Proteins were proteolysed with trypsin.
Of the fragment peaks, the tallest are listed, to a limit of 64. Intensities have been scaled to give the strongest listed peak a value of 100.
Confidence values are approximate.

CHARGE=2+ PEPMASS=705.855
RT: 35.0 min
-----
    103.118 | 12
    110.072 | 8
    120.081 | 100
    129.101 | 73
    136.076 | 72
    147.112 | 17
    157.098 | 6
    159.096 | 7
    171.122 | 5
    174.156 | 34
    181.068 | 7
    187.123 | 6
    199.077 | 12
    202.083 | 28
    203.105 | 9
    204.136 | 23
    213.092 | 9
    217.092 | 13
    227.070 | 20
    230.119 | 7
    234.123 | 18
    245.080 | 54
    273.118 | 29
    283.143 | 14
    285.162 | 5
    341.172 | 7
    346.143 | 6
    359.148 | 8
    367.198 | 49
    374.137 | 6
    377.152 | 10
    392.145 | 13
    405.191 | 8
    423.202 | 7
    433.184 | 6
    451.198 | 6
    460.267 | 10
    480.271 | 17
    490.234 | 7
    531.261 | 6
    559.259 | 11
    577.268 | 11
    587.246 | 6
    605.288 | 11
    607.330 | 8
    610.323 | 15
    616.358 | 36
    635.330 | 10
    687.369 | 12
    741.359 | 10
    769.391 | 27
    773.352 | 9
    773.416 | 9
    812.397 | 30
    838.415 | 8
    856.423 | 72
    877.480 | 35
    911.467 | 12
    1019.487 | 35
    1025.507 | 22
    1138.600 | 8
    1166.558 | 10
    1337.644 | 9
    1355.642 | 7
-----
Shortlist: {"SNALNVAMTQSFK": "very strong, 99%"}
PTMs: none
Elemental formula: C60H99N17O20S
Calculated mass: 1409.6973 Da
Explained intensity: 29%
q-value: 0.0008
Measured neutral mass: 1409.695 Da
Assignments:
  120.081 F immonium
  129.101 y1-H2O
  147.112 y1
  202.083 b2
  273.118 b3
  610.323 y5
  741.359 y6
  812.397 y7
  911.467 y8
  1025.507 y9
  1138.600 y10